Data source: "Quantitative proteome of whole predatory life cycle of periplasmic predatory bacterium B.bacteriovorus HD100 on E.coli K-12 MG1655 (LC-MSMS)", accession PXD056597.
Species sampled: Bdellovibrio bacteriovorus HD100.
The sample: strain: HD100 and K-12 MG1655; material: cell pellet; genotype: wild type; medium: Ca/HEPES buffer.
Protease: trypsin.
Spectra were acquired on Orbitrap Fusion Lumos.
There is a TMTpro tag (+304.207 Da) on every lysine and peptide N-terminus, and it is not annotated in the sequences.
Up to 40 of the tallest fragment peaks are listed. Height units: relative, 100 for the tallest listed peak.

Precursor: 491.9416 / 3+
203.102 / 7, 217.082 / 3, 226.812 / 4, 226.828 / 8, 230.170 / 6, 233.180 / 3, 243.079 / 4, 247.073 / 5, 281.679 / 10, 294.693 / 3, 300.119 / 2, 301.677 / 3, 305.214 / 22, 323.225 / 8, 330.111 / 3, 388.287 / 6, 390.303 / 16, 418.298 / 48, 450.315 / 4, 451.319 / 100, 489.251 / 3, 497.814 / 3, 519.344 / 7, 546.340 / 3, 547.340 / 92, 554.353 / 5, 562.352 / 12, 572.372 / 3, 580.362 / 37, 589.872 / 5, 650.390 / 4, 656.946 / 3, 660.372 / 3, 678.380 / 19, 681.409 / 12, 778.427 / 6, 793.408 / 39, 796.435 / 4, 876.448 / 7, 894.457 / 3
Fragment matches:
- y1 +K, 451.32
- y2 +E, 580.36
- y3 +T, 681.41
- y4 +D, 796.44
- b1 +I, 418.30
- b2 +E, 547.34
- b3 +M, 678.38
- b4 +D, 793.41
- b5 +T, 894.46
- y2-H2O, 562.35
- y2-H2O²⁺, 281.68
- y4-H2O, 778.43
- b3-H2O, 660.37
- b5-H2O, 876.45
- a1, 390.30
- a2, 519.34
- a3, 650.39
- int(DT), 217.08
- int(MD), 247.07
- tag ion, 305.21
Peptide call: IEMDTEK
Confidence in the match: 99%
Could also be: n/a
Theoretical neutral mass: 1472.8042 Da
Mass error: -0.8 ppm
Bonds covered: 6 of 6
Protein's organism: Bdellovibrio bacteriovorus
Observed mass: 1472.803 Da